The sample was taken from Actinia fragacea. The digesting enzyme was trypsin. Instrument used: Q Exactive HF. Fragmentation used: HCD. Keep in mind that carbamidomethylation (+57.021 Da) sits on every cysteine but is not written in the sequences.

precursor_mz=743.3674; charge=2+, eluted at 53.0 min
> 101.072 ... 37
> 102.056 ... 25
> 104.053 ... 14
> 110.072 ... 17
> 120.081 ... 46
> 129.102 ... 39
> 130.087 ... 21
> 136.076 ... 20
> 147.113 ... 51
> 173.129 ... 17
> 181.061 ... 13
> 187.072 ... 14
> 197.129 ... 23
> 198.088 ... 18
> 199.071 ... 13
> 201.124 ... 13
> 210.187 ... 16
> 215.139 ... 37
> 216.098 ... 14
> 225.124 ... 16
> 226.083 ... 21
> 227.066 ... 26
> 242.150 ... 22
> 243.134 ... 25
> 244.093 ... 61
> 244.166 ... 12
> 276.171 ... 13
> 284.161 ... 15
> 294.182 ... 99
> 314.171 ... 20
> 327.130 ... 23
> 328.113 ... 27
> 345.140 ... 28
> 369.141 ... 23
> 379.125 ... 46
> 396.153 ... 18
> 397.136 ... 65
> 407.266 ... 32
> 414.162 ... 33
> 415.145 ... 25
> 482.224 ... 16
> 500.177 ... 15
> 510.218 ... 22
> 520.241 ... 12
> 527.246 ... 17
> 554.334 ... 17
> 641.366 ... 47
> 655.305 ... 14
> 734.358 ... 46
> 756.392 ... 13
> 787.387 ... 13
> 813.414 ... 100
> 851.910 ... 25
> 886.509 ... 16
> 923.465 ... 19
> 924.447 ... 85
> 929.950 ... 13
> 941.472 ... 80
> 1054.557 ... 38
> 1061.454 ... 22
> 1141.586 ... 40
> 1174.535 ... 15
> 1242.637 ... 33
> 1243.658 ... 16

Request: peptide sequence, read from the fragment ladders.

The 2+ precursor ion, m/z 743.3674, has neutral mass 1484.720 Da.

Reading the y ions from the C-terminus, with water plus a proton (19.018) as the start:
y1 147.113: +128.095 = K
y2 294.182: +147.069 = F
y3 407.266: +113.084 = L/I
y4 554.334: +147.068 = F
y5 641.366: +87.032 = S
y6 756.392: +115.026 = D
y7 813.414: +57.022 = G
y8 941.472: +128.058 = Q
y9 1054.557: +113.085 = L/I
y10 1141.586: +87.029 = S
y11 1242.637: +101.051 = T
Spacing between the final y ion and MH+: 243.09 = possibly D + Q, or E + N, or G + W (order not shown)

b series | from N-terminus | start H+ (1.007):
b2 244.093: +243.086 = possibly D + Q, or E + N, or G + W (order not shown)
b3 345.140: +101.047 = T

Putting the steps together: <243.086>TSLQGDSFLFK. This is not a full sequence. Mass does not tell L from I, so L stands for either.

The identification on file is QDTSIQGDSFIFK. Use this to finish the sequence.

243.086: QD, 243.086 by calculation
Whole peptide: calculated 1484.715 Da, measured 1484.720.

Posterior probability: 0.99
Explained peaks: a(1) (101.072), imm F (120.081), y(1)-18 (129.102), y(1)-17 (130.087), y(1) (147.113), internal-SI-28 (173.129), internal-SI (201.124), a(2) (216.098), b(2)-18 (226.083), b(2)-17 (227.066), internal-IQ (242.150), b(2) (244.093), y(2)-18 (276.171), y(2) (294.182), b(3)-18 (327.130), b(3)-17 (328.113), b(3) (345.140), y(3) (407.266), b(4)-18 (414.162), b(4)-17 (415.145), b(5)-18 (527.246), y(4) (554.334), y(5) (641.366), b(6)-18 (655.305), prec-18^2 (734.358), y(6) (756.392), y(7) (813.414), y(8)-18 (923.465), y(8)-17 (924.447), y(8) (941.472), y(9) (1054.557), b(10)-18 (1061.454), y(10) (1141.586), b(11)-18 (1174.535), y(11) (1242.637)